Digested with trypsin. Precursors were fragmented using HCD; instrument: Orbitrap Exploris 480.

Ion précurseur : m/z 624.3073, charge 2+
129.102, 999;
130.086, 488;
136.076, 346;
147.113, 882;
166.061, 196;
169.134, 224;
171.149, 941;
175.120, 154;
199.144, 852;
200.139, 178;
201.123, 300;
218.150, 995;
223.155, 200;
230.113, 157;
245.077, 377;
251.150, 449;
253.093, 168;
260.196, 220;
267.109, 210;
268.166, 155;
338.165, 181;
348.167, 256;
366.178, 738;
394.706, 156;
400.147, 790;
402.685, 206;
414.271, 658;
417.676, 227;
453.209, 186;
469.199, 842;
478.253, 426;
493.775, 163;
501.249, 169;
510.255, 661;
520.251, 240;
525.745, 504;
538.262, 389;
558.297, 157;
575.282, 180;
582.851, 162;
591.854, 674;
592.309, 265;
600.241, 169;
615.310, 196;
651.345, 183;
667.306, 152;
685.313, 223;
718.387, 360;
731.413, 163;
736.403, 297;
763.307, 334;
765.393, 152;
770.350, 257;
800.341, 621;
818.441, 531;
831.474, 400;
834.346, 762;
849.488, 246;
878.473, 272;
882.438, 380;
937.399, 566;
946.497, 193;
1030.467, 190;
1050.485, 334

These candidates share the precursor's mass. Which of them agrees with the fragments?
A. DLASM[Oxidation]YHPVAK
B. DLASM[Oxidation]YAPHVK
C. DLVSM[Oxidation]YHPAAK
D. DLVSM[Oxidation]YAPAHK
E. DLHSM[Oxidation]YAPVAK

E, DLHSM[Oxidation]YAPVAK.

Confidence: confident
Peak annotations: 129.102 y1-18, 130.086 y1-17, 136.076 immonium Y, 147.113 y1, 200.139 y2-18, 201.123 a2, 218.150 y2, 268.166 internal APV, 348.167 b3-18, 366.178 b3, 414.271 y4, 417.676 b7^2, 453.209 b4, 478.253 y9-64^2, 501.249 y9-18^2, 510.255 y9^2, 592.309 precursor-64^2, 600.241 b5, 731.413 y7-64, 763.307 b6, 770.350 b7-64, 818.441 y8-64, 834.346 b7, 882.438 y8, 1030.467 b9